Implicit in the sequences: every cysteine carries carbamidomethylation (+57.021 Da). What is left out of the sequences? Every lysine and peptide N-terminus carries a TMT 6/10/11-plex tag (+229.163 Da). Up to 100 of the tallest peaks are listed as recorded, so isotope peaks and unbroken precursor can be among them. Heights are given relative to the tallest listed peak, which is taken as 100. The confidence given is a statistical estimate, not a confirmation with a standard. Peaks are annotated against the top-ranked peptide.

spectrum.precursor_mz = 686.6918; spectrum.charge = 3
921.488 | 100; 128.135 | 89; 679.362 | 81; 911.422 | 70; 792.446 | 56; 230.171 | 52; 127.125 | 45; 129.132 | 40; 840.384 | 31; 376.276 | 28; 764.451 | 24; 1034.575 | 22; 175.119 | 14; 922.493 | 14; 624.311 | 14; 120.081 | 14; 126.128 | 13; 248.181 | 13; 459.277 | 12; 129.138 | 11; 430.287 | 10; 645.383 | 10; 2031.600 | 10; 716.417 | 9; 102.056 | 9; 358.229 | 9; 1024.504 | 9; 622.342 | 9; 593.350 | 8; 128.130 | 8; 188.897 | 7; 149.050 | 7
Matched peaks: imm. E at 102.056, imm. F at 120.081, reporter ion at 126.128, reporter ion at 127.125, reporter ion at 128.130, reporter ion at 128.135, reporter ion at 129.132, reporter ion at 129.138, y1 at 175.119, cleaved tag at 230.171, b1 at 358.229, b2 at 459.277, b3 at 622.342, y5 at 624.311, b4 at 679.362, a5 at 764.451, b5 at 792.446, y7 at 840.384, y8 at 911.422, b6 at 921.488, b6 isotope at 922.493, y9 at 1024.504, b7 at 1034.575
Interpretation: QTYGLELIASENFTSR
Chance of being right: 99%
Not ruled out: none in contention
Formula: C88[13C]4H145N22[15N]O30; Calculated mass: 2057.0632 Da; Mass error: -4.7 ppm; Backbone bonds with an ion: 11 of 15; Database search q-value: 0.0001; Protein's organism: Danio rerio; Residues the ladder does not order: S10-E11, N12-S15

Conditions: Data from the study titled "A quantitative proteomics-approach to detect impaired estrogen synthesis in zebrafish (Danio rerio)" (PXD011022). Sample organism: Danio rerio. Peptides were produced with trypsin as the protease. Analysis was carried out on Q Exactive.